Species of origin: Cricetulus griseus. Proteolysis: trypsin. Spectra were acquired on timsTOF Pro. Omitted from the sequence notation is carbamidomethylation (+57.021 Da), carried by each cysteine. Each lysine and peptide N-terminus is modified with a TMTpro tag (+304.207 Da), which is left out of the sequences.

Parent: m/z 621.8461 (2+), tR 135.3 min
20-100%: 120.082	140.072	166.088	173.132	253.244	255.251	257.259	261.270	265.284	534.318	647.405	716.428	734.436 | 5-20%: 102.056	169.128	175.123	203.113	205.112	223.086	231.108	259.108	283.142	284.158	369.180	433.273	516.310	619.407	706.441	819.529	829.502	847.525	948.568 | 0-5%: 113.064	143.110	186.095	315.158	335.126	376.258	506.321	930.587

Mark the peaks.
- 102.06: E immonium
- 120.08: F immonium
- 166.09: y1+
- 376.26: b1+
- 433.27: b2+
- 506.32: a3+
- 516.31: b3-H2O+
- 534.32: b3+
- 619.41: a4+
- 647.41: b4+
- 706.44: a5+
- 716.43: b5-H2O+
- 734.44: b5+
- 819.53: a6+
- 829.50: b6-H2O+
- 847.53: b6+
- 948.57: b7+

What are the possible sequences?
AGTLSITEF, 99%

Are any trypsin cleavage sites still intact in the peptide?
No missed cleavages.